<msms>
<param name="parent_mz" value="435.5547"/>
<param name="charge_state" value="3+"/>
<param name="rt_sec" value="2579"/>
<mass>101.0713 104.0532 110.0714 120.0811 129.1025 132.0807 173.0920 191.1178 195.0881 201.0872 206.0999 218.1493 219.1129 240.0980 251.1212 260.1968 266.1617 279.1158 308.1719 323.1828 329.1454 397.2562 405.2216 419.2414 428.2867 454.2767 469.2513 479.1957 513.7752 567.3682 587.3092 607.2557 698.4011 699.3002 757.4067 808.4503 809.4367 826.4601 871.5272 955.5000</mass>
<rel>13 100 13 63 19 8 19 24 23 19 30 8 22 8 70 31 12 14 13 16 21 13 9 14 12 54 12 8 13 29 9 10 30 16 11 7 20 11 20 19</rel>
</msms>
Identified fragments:
ion	m/z
y2	260.1968
y3	397.2562
y4	454.2767
y6	698.4011
y7	826.4601
y8	955.5000
y9^2	513.7752
y10^2	587.3092
b2	279.1158
b4	479.1957
b5	607.2557
y7-NH3	809.4367
y7-NH3^2	405.2216
y8-H2O^2	469.2513
a2	251.1212
internal-AE-CO	173.0920
internal-FA-CO	191.1178
internal-GH	195.0881
internal-AE	201.0872
internal-FA	219.1129
internal-HK	266.1617
internal-IGH	308.1719
internal-GHK	323.1828
internal-AEQ	329.1454
immonium Q	101.0713
immonium M	104.0532
immonium H	110.0714
immonium F	120.0811
Candidate peptides:
1. MFAEQMIGHKL	99%
Mods: none
Formula: C58H93N15O15S2
Calculated monoisotopic mass: 1303.6417 Da
Error: +0.4 ppm
Bonds covered: 8 of 10

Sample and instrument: Sample source (organism): Sordaria macrospora. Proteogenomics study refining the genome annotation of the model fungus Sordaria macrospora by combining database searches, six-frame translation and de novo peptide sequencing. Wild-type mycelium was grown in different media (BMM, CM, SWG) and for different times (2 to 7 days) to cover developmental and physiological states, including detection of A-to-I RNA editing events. Recorded for this sample: strain: R19027 (wild type); genotype: wild type; genome: PRJNA391581; material: mycelium; time: 7 days; medium: BMM liquid medium; method: trypsin digestion, pH 8. The digest was prepared with trypsin.